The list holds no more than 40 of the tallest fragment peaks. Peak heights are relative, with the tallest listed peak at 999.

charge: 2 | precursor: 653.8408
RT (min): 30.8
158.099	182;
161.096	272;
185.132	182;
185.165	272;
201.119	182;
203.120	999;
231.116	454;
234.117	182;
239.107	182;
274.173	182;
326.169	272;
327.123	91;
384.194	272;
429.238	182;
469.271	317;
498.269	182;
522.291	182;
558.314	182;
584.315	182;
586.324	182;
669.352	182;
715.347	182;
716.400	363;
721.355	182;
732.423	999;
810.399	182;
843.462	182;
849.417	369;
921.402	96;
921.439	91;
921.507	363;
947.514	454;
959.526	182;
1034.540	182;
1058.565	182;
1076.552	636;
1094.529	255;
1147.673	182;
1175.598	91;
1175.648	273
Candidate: MVESQPLDFIK [confident]
Mods: none | Calculated mass: 1305.6639 Da | Precursor error: +2.4 ppm | Explained intensity: 45% | Backbone bonds with an ion: 5 of 10 | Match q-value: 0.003 | Protein: Phenolic glucoside malonyltransferase 1-like (LOC101508460, A0A1S2Y529) | Taxon: Cicer arietinum | Neutral mass: 1305.667 Da | Order taken from the database: S4-Q5, P6-L7, D8-K11
Identified fragments: 522.29 [y4] | 732.42 [y6 +PL] | 947.51 [y8 +SQ] | 1076.55 [y9 +E] | 1175.65 [y10 +V] | 231.12 [b2 +MV] | 843.46 [y7-17] | 1058.57 [y9-18] | 203.12 [a2] | 326.17 [int(PLD)] | 586.32 [int(PLDFI)]

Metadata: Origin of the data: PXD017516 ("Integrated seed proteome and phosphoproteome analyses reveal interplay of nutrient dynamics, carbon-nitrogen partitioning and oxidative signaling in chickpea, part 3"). The biological source of the sample is Cicer arietinum. The digesting enzyme was trypsin. The mass spectrometer was TripleTOF 6600.